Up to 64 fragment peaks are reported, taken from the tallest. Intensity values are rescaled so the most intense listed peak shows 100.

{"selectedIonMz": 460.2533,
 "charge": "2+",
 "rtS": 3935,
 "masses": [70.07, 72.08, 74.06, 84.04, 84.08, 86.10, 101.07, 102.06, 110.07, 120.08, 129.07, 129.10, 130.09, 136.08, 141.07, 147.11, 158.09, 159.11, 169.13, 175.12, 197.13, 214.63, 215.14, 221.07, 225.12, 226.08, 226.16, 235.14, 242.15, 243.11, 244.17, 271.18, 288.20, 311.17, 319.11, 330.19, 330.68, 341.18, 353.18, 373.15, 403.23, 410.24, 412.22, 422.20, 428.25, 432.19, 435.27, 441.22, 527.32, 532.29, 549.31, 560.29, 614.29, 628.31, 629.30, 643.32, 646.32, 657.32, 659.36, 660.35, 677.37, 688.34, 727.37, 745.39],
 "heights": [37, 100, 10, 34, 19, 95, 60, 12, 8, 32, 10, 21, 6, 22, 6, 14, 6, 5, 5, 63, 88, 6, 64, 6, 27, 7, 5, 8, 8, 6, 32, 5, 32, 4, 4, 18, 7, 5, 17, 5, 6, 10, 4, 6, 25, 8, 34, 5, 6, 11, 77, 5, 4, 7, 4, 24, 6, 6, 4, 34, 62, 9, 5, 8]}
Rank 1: ELQNFLR [99%]
Calculated monoisotopic mass: 918.4923 Da
Precursor error: -0.3 ppm
Backbone bonds with an ion: 5 of 6
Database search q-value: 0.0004
Residues the ladder does not order: E1-L2
Ions assigned: L/I immonium at 86.10, y4 at 549.31, a2 at 215.14, y1 at 175.12, y5 at 677.37, Q immonium at 101.07, y5-NH3 at 660.35, y3 at 435.27, E-H2O immonium at 84.04, y2 at 288.20, F immonium at 120.08, b2-H2O at 225.12, b3-H2O at 353.18, a1 at 102.06, y4-NH3 at 532.29, b6 at 745.39, int. LQ at 242.15, int. QN at 243.11, y1-NH3 at 158.09, y2-NH3 at 271.18, b6-H2O at 727.37, b5-H2O at 614.29

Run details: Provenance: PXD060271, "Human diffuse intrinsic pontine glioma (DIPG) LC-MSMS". Species sampled: Homo sapiens. Sample details: material: cells; extract: anti-Flag immunoprecipitation. The protease used was trypsin. Fragmentation by HCD; spectra measured on Q Exactive HF.